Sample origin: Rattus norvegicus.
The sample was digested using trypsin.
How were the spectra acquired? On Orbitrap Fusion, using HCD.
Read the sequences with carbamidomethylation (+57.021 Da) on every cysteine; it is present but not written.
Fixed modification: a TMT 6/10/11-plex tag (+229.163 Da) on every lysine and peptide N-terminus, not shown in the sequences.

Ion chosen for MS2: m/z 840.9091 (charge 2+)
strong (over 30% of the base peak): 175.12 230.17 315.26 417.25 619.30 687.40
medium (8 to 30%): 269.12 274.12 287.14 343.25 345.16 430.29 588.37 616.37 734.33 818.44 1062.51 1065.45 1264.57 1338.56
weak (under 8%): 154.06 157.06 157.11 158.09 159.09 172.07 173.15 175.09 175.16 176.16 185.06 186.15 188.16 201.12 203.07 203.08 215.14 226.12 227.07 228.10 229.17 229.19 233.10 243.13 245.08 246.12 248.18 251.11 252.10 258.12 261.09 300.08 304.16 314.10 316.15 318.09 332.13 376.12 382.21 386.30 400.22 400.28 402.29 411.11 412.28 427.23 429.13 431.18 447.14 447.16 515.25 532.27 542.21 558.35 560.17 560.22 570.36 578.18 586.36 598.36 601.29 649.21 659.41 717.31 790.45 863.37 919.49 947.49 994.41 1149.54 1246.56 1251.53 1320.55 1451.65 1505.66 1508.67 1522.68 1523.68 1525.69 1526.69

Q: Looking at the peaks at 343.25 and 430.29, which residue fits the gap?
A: It works out to 87.04, which fits serine (S) (residue mass 87.03).

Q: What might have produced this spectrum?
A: ISWAMEDSDLER
Conf.: 99%

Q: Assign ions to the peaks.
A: 157.11 (y1-H2O) | 158.09 (y1-NH3) | 159.09 (imm W) | 175.09 (AM-CO internal) | 175.12 (y1) | 185.06 (DS-H2O internal) | 203.07 (DS internal) | 203.08 (AM internal) | 215.14 (LE-CO internal) | 227.07 (ED-H2O internal) | 230.17 (tag ion) | 233.10 (ME-CO internal) | 243.13 (LE internal) | 245.08 (ED internal) | 246.12 (SW-CO internal) | 258.12 (WA internal) | 261.09 (ME internal) | 274.12 (SW internal) | 287.14 (y2-NH3) | 300.08 (DSD-H2O internal) | 304.16 (y2) | 315.26 (a1) | 316.15 (SDL internal) | 318.09 (DSD internal) | 332.13 (AME internal) | 343.25 (b1) | 345.16 (SWA internal) | 376.12 (MED internal) | 400.22 (y3-NH3) | 402.29 (a2) | 412.28 (b2-H2O) | 417.25 (y3) | 430.29 (b2) | 431.18 (DSDL internal) | 447.14 (EDSD internal) | 447.16 (AMED internal) | 515.25 (y4-NH3) | 532.27 (y4) | 588.37 (a3) | 598.36 (b3-H2O) | 601.29 (y5-H2O) | 616.37 (b3) | 619.30 (y5) | 659.41 (a4) | 687.40 (b4) | 717.31 (y6-NH3) | 734.33 (y6) | 790.45 (a5) | 818.44 (b5) | 863.37 (y7) | 919.49 (a6) | 947.49 (b6) | 994.41 (y8) | 1062.51 (b7) | 1065.45 (y9) | 1149.54 (b8) | 1246.56 (b9-H2O) | 1251.53 (y10) | 1264.57 (b9) | 1320.55 (y11-H2O) | 1338.56 (y11)

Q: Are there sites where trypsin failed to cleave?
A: No, none.

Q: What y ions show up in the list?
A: y1, y2, y3, y4, y5, y6, y7, y8, y9, y10 and y11.